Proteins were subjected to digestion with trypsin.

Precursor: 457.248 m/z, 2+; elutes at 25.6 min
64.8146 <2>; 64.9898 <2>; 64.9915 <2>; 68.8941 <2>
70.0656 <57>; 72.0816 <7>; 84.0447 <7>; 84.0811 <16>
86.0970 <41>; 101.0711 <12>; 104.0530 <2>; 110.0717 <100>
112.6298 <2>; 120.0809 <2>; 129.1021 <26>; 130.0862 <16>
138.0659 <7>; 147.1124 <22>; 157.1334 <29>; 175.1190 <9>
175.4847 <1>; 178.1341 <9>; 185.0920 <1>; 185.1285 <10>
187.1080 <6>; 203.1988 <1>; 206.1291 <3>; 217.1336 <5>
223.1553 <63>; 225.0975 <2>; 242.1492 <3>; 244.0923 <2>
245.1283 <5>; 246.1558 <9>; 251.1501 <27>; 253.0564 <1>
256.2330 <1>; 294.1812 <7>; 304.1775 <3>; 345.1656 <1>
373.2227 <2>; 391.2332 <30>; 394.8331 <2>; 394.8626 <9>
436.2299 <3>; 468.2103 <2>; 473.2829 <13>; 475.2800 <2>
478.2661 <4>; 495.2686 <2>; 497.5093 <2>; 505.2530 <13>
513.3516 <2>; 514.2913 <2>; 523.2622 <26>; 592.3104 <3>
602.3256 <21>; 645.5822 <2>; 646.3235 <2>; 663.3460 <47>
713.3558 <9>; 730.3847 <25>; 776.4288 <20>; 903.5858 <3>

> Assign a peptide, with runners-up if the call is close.
HIANSPFK, secure, 99%

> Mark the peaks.
immonium P 70.0656; immonium K-NH3 84.0811; immonium L/I 86.0970; immonium H 110.0717; immonium F 120.0809; y1-H2O 129.1021; y1-NH3 130.0862; y1 147.1124; IA-CO internal 157.1334; SP internal 185.0920; IA internal 185.1285; PF-CO internal 217.1336; a2 223.1553; PF internal 245.1283; b2 251.1501; y2 294.1812; b3-H2O 304.1775; y3-H2O 373.2227; y3 391.2332; b4 436.2299; y4 478.2661; a5 495.2686; b5-H2O 505.2530; b5 523.2622; y5 592.3104; y6-NH3 646.3235; y6 663.3460; y7 776.4288

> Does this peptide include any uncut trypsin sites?
No, none.

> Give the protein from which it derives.
Filamin (A0A5K4E8T7), residues 1999 to 2006; number of other genes with the same peptide: 4.